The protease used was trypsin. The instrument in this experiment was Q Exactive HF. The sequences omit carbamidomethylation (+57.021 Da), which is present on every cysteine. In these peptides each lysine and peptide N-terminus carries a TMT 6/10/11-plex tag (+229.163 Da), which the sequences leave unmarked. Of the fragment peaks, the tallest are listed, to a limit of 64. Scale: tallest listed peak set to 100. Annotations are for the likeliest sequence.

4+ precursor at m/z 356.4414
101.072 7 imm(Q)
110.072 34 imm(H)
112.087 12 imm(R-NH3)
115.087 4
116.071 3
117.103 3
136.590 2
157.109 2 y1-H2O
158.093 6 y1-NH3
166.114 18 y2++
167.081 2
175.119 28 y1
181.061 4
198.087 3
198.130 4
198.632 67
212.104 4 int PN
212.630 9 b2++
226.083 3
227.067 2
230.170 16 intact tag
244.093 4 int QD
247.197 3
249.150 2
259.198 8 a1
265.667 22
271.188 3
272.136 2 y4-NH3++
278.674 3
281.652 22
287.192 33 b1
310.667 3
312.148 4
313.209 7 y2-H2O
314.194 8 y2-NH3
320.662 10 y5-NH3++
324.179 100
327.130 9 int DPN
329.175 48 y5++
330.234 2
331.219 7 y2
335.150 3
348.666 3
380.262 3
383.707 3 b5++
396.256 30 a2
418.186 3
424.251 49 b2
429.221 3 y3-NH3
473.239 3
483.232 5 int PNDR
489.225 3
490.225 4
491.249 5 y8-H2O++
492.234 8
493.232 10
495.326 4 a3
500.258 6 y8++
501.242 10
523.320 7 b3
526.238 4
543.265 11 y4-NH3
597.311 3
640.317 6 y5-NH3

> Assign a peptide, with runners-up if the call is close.
  GHVQDPNDRR (prob. 0.99)

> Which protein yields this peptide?
N-alpha-acetyltransferase 25, NatB auxiliary subunit (Naa25, Q8BWZ3), residues 5 to 14.

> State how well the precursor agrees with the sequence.
Expected m/z 356.4404; deviation +2.7 ppm.